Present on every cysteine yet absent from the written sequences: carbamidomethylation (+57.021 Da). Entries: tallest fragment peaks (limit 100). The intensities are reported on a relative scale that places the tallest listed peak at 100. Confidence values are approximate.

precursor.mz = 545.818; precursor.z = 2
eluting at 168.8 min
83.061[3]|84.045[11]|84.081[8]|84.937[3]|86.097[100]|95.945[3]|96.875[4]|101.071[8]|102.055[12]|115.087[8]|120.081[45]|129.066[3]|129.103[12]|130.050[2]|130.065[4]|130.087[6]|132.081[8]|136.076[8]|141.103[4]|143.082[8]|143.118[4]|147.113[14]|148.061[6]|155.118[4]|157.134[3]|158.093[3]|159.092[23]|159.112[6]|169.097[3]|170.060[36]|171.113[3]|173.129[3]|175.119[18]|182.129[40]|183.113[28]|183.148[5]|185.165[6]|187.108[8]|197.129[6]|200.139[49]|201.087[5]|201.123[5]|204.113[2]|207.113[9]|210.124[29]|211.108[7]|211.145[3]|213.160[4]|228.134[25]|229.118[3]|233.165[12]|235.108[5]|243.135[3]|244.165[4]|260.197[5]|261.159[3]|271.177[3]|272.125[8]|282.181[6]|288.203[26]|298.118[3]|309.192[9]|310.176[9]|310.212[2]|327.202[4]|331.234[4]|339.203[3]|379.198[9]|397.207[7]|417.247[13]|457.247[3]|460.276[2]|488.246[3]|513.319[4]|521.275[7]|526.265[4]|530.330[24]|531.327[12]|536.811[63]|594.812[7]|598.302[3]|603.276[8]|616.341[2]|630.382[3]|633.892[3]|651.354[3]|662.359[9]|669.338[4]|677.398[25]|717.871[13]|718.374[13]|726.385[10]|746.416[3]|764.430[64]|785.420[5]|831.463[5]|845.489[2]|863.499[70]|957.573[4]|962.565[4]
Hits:
1. QVVSFLELR: 0.99
Modifications: none
Molecular formula: C50H83N13O14
Explained intensity: 60%
Bonds covered: 8 of 8
Precursor neutral mass: 1089.621 Da
Peak annotations:
84.05,imm E-H2O
86.10,imm L/I
101.07,a(1)
102.06,imm E
120.08,imm F
158.09,y(1)-NH3
159.11,internal VS-CO
169.10,internal VS-H2O
175.12,y(1)
187.11,internal VS
200.14,a(2)
207.11,internal SF-CO
210.12,b(2)-H2O
211.11,b(2)-NH3
228.13,b(2)
233.17,internal FL-CO
235.11,internal SF
243.14,internal LE
261.16,internal FL
271.18,y(2)-NH3
288.20,y(2)
309.19,b(3)-H2O
310.18,b(3)-NH3
327.20,b(3)
339.20,y(5)++
397.21,b(4)-NH3
417.25,y(3)
530.33,y(4)
536.81,prec-H2O++
677.40,y(5)
746.42,y(6)-H2O
764.43,y(6)
785.42,b(7)-H2O
845.49,y(7)-H2O
863.50,y(7)
962.57,y(8)

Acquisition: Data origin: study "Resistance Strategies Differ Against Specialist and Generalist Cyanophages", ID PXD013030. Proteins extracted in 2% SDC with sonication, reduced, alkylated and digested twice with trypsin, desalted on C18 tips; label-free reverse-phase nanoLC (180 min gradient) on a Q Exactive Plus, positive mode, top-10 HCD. Sample conditions: organism: Synechococcus; treatment: cyanophage infection. Proteins were digested with trypsin. Fragment ions were generated by HCD.